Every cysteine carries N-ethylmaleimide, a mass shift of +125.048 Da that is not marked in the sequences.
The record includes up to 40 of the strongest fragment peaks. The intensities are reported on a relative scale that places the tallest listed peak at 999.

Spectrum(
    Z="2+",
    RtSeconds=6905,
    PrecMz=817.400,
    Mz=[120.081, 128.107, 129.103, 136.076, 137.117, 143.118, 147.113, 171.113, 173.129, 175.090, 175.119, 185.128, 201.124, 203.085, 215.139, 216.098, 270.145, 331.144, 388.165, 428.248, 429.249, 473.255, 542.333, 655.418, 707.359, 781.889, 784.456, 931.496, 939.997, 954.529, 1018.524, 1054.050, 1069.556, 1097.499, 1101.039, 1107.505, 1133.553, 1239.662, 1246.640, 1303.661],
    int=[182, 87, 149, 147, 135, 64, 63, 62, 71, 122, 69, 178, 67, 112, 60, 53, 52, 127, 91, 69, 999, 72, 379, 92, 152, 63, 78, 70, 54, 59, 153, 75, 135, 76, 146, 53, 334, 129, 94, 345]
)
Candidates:
1. MAQGLDSM[Oxidation]EILPFR[Label:13C(6)15N(4)], probability 99%
Modifications: oxidation on M8 and a heavy SILAC label on R14
Theoretical neutral mass: 1632.7879 Da
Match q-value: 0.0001
Precursor neutral mass: 1632.785 Da
Residues the ladder does not order: M1-A2, P12-F13
Ion assignments:
m/z 185.128: y_1
m/z 429.249: y_3
m/z 542.333: y_4
m/z 655.418: y_5
m/z 784.456: y_6
m/z 931.496: y_7
m/z 1018.524: y_8
m/z 1133.553: y_9
m/z 1246.640: y_10
m/z 1303.661: y_11
m/z 203.085: b_2
m/z 331.144: b_3
m/z 388.165: b_4
m/z 954.529: y_8-CH4SO
m/z 1069.556: y_9-CH4SO
m/z 1239.662: y_11-CH4SO
m/z 707.359: y_12-H2O++
m/z 175.090: a_2
m/z 143.118: int GL-CO
m/z 171.113: int GL
m/z 120.081: F immonium

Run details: Sample source (organism): Drosophila melanogaster. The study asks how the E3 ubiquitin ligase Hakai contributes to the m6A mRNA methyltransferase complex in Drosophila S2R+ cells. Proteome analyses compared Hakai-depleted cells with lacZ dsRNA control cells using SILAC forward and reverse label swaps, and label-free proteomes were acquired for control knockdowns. Experimental condition: strain: S2R+; material: cells; silac mix: Hakai knockdown (heavy) vs lacZ control knockdown (light), forward. enzyme=trypsin. The fragmentation method was HCD, and the measurements were made on Q Exactive Plus.